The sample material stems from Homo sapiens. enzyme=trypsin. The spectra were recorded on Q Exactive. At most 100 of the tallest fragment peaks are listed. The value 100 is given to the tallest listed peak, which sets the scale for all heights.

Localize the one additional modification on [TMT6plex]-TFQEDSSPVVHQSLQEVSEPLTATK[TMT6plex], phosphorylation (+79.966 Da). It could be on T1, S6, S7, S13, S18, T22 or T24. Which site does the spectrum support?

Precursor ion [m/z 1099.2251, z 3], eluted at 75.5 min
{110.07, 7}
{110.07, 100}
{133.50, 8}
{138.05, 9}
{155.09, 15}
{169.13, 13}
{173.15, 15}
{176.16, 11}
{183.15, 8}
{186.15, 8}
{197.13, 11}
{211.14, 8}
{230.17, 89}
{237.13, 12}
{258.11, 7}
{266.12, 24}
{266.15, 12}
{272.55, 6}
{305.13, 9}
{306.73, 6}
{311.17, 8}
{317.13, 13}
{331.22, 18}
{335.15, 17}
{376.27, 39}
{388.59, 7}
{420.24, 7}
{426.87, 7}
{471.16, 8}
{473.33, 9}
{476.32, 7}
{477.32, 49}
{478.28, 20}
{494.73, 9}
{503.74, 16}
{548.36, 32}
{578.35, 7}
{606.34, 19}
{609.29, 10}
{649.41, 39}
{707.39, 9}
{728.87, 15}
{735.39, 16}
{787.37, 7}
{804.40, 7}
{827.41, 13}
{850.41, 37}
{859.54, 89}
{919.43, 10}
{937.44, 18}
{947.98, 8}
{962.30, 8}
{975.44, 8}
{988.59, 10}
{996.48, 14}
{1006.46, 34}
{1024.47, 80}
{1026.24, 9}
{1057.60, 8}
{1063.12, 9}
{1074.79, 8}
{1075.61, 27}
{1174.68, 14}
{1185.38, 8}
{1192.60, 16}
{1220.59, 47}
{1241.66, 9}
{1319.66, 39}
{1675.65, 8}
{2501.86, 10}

The peptide is [TMT6plex]-TFQEDSSPVVHQS[Phospho]LQEVSEPLTATK[TMT6plex]; the site is S13. Ion(s) y8+ at 1075.61 and y9+ at 1174.68: match for S13, no match for S18. Evidence: b7+ at 1024.47, b9+ at 1220.59 and b10+ at 1319.66. Fits S13. Does not fit S7. The fragment evidence, b7+ at 1024.47, b9+ at 1220.59 and b10+ at 1319.66, agrees with S13 but not with S6.

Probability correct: 0.99
Identified fragments: 376.27 [y1+], 477.32 [y2+], 548.36 [y3+], 649.41 [y4+], 859.54 [y6+], 988.59 [y7+], 1075.61 [y8+], 1174.68 [y9+], 331.22 [b1+], 478.28 [b2+], 606.34 [b3+], 735.39 [b4+], 850.41 [b5+], 937.44 [b6+], 1024.47 [b7+], 1220.59 [b9+], 1319.66 [b10+], 728.87 [b11++], 1057.60 [y8-H2O+], 707.39 [y11-H2O++], 919.43 [b6-H2O+], 1006.46 [b7-H2O+], 827.41 [b13-H3PO4++], 947.98 [b15-H3PO4++], 578.35 [a3+], 996.48 [a7+], 1192.60 [a9+], 169.13 [PV-CO internal], 183.15 [PL-CO internal], 197.13 [PV internal], 211.14 [PL internal], 237.13 [VH internal], 258.11 [QE internal], 266.12 [HQ internal], 110.07 [H immonium], 230.17 [tag ion]